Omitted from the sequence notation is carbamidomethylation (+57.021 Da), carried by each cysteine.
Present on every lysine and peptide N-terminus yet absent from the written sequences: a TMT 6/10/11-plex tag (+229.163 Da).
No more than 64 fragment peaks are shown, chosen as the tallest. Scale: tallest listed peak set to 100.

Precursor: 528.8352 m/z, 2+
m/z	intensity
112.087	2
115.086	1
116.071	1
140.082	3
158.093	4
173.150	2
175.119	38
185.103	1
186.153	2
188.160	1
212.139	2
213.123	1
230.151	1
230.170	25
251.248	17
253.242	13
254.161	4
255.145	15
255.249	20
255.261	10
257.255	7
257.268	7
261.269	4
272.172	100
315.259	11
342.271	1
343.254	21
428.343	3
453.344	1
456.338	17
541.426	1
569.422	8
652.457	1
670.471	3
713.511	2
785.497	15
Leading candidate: LLLTDPR
Confidence: confident
Lower-ranked matches: none in contention
Modifications: only the fixed ones | Formula: C45[13C]4H86N11[15N]O13 | Calculated mass: 1055.6542 Da | Precursor mass error: +1.6 ppm | Bonds covered: 6 of 6 | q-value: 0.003 | Residues the ladder does not order: none
Explained peaks:
- immonium R-NH3, 112.09
- y1-NH3, 158.09
- y1, 175.12
- cleaved tag, 230.17
- y2-H2O, 254.16
- y2-NH3, 255.15
- y2, 272.17
- a1, 315.26
- b1, 343.25
- a2, 428.34
- b2, 456.34
- a3, 541.43
- b3, 569.42
- b4-H2O, 652.46
- b4, 670.47
- b5, 785.50

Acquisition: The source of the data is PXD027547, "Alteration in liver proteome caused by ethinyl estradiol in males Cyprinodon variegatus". The sample originates from Cyprinodon variegatus. Conditions of this sample: run type: fraction series; material: liver; sex: male; TMT mix: 5 ethinyl estradiol 100 ng/L pools and 5 solvent control (DMSO) pools; time: 7 days exposure. Proteolytic enzyme: trypsin. The data come from LTQ Orbitrap Elite.